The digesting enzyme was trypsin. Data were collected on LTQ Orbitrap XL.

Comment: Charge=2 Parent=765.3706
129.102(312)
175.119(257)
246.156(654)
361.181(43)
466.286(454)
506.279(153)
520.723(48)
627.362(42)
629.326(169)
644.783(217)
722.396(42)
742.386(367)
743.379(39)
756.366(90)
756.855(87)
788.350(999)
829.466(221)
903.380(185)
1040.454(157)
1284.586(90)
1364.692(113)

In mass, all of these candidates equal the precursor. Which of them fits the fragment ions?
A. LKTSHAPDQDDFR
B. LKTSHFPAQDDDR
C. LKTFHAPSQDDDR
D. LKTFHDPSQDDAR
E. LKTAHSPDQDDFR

Answer: D
Matched b and y ions by option: 2 for A, 2 for B, 6 for C, 11 for D and 2 for E.

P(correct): 0.98
Ion assignments: 175.119 -> y1 | 246.156 -> y2 | 361.181 -> y3 | 520.723 -> y9^2 | 627.362 -> b5 | 644.783 -> y11^2 | 742.386 -> b6 | 756.366 -> precursor-H2O^2 | 756.855 -> precursor-NH3^2 | 788.350 -> y7 | 903.380 -> y8 | 1040.454 -> y9 | 1284.586 -> b11